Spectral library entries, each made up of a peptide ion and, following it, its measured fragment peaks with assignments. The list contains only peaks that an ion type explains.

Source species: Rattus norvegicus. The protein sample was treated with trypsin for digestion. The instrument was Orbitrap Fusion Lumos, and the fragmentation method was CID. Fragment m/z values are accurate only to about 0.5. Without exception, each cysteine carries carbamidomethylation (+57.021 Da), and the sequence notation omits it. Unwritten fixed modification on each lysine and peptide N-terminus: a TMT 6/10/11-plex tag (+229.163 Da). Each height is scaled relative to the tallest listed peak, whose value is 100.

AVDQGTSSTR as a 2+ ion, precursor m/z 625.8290
259.12 4 y2-NH3
301.13 7 b1
400.35 7 b2
515.30 100 b3
616.81 86 precursor-H2O++
718.37 13 y7-H2O
736.33 69 y7
737.13 13 y7 isotope
801.33 8 b6
888.49 14 b7
950.45 9 y9
957.57 5 b8-H2O
Reliability: secure, 99%

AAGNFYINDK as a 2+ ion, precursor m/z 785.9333
301.26 10 b1
372.18 13 b2
376.23 68 y1
429.21 5 b3
473.31 5 y2-H2O
491.29 11 y2
543.37 19 b4
605.44 25 y3
662.42 6 a5
690.40 24 b5
718.39 23 y4
777.18 84 precursor-H2O++
825.46 5 a6
853.48 34 b6
881.52 23 y5
966.50 21 b7
1028.57 24 y6
1080.56 14 b8
1125.73 4 y7-NH3
1142.63 6 y7
1195.63 100 b9
1196.52 15 b9 isotope
1199.61 24 y8
1270.71 24 y9
Reliability: secure, 99%